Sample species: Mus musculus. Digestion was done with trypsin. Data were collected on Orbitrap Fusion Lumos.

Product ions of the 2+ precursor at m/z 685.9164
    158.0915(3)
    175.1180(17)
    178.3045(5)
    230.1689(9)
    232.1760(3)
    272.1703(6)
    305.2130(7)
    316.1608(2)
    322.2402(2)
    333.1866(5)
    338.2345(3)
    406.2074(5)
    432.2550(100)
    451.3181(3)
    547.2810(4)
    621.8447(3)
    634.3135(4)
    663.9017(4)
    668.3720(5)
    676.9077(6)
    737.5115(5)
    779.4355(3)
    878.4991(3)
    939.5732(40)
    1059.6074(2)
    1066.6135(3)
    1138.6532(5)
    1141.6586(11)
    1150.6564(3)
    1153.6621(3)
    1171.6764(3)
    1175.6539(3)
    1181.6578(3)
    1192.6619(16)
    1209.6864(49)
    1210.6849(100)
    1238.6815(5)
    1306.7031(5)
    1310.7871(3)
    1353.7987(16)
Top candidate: [+304.2071]-K[+304.2071]SDVGTR
Confidence in the match: 95%
Elemental formula: C46[13C]14H105N13[15N]4O18
Calculated mass: 1369.8175 Da
Precursor error: +0.6 ppm
Matched intensity: 40%
Bonds covered: 5 of 6
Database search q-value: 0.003
Observed mass: 1369.818 Da
Matched peaks: y1-NH3 (158.0915), y1 (175.1180), tag ion (305.2130), y3-NH3 (316.1608), y3 (333.1866), y4 (432.2550), y5 (547.2810), y6 (634.3135), parent-H2O 2+ (676.9077), b1 (737.5115), b3 (939.5732)